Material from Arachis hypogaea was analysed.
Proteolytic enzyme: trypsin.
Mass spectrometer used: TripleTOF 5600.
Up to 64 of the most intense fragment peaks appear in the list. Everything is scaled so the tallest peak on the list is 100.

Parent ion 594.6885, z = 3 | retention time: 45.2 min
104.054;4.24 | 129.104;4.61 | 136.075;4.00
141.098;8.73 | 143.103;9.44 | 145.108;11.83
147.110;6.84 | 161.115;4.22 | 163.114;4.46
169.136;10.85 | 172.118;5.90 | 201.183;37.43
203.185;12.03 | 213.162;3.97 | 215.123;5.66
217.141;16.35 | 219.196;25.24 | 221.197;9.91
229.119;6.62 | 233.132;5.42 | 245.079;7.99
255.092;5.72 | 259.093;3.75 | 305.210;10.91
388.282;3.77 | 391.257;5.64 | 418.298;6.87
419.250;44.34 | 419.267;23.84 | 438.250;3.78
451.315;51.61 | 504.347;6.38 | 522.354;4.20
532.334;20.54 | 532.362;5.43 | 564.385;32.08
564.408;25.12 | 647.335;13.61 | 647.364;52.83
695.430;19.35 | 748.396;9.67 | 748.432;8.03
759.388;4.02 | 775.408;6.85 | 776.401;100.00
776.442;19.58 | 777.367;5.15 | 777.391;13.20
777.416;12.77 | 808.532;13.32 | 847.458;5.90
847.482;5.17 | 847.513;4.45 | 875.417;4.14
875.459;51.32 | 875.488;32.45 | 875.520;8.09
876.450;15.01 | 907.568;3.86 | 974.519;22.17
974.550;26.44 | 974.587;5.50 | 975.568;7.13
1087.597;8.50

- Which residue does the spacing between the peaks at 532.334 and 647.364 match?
  Between the peaks lies a gap of 115.030, matching aspartate (D), for which the residue mass is 115.027.

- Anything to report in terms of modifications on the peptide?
  Yes, report an iTRAQ 8-plex tag on the N-terminus and an iTRAQ 8-plex tag on K10.

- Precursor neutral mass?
  Mass (neutral) 1781.044 Da, computed as (m/z − 1.00728) × 3.

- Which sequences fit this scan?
  (+304.21)-NIDEVVLMLK(+304.21)
Probability: 0.99
Other candidates: none close

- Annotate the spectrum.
  y1 = 451.315; y2 = 564.408; y3 = 695.430; y4 = 808.532; b1 = 419.250; b2 = 532.334; b3 = 647.364; b4 = 776.401; b5 = 875.488; b6 = 974.550; b4-NH3 = 759.388; a1 = 391.257; a2 = 504.347; a5 = 847.482; internal-ID = 229.119; immonium M = 104.054; cleaved tag = 305.210

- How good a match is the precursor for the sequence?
  Using the theoretical m/z of 594.6933, one obtains an error of -8.2 ppm.

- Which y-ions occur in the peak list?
  y1, y2, y3 and y4.

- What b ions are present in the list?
  b1, b2, b3, b4, b5 and b6.